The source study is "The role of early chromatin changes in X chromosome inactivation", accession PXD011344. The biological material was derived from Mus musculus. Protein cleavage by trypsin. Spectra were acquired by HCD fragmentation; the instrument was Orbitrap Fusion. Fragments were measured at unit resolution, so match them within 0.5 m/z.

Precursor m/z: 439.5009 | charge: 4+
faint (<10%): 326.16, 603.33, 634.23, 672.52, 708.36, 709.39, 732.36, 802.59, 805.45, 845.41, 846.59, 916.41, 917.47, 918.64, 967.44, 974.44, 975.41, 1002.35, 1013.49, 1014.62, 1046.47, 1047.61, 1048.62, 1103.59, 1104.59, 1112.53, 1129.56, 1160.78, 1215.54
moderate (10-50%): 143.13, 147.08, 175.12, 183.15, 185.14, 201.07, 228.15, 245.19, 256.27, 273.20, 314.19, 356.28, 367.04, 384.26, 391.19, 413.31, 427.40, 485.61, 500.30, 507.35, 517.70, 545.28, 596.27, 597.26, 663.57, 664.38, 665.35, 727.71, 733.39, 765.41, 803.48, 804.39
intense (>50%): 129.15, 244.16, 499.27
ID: RVQDPLAELVKFDPK, 99%
Calculated mass: 1753.9727 Da | Intensity explained: 47% | Bond coverage: 10 of 14 | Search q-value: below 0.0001 | Organism: Mus musculus | Stretches of unproven order: R1-V2, E8-L9, K11-D13
Peak labels: y2 = 244.16, b4 = 499.27, a1 or y1-H2O = 129.15, b2 = 256.27, b5 = 596.27, b3 = 384.26, y1 = 147.08, b4 isotope = 500.30, b7²⁺ = 391.19, a2 = 228.15, b5 isotope = 597.26, a3 = 356.28, y6 = 733.39, y8³⁺ = 326.16, y8 = 975.41, y5 = 634.23, b10-H2O = 1103.59, y9 = 1046.47